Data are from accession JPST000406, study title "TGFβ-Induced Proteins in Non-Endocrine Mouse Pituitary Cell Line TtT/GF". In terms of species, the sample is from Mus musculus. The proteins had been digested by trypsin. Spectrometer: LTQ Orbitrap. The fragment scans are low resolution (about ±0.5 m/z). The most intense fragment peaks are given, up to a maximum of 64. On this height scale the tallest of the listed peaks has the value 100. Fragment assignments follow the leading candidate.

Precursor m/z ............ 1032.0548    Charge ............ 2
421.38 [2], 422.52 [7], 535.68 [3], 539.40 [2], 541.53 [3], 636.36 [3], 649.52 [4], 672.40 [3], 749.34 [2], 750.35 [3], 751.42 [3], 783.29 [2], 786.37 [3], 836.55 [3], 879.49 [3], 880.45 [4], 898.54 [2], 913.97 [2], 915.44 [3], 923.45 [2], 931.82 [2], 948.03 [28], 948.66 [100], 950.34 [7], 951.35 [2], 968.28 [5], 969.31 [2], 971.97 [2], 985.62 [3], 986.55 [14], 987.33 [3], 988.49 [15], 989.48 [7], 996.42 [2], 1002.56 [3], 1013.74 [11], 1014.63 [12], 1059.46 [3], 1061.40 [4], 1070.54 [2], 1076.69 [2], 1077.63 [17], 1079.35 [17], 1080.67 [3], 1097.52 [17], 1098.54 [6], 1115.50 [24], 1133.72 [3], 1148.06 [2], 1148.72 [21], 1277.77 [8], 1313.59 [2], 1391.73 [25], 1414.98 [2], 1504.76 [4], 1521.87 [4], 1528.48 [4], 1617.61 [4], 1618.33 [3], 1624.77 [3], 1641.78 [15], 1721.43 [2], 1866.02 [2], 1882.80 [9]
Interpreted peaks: 948.66 y_8; 1391.73 y_12; 1115.50 b_11; 1148.72 y_10; 1077.63 y_9; 1097.52 b_11-H2O; 1641.78 b_16; 986.55 b_10; 1882.80 b_18; 1277.77 y_11; 422.52 y_3; 649.52 y_5; 1504.76 y_13; 915.44 b_9; 1624.77 b_16-NH3; 750.35 y_6; 672.40 b_7; 786.37 b_8; 1866.02 b_18-NH3; 898.54 b_9-NH3; 1313.59 b_13
Proposed sequence: ASSSILINEAEPTTNIQIR(+6)
Est. probability: 99%
Modifications: a heavy SILAC label on R19
Mass error: -2.5 ppm
Share of listed intensity explained: 59%
Species: Mus musculus
Neutral mass: 2062.095 Da
Order not fixed by the main ion series: A1-L6, P12-T13, N15-I16, Q17-I18